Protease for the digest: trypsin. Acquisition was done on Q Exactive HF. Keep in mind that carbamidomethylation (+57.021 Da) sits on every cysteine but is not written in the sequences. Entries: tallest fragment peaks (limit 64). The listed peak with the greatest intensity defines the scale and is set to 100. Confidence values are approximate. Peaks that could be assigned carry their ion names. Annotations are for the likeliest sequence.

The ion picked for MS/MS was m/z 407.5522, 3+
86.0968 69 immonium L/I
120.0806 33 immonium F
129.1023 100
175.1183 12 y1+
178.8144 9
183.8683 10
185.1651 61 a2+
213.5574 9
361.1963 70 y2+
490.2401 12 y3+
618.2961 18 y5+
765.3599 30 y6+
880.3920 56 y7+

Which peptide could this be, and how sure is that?
VIKDFGAEWR, secure, 99%

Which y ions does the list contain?
y1, y2, y3, y5, y6 and y7.

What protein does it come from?
3-isopropylmalate dehydratase large subunit (leuC, A0ACD4B1P6, Microbacterium maritypicum), residues 406 to 415.

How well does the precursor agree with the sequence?
The theoretical m/z is 407.5523, which gives an error of -0.2 ppm.

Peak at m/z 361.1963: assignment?
m/z 361.1963 corresponds to y2+, i.e. the last 2 residues (WR), charge 1+.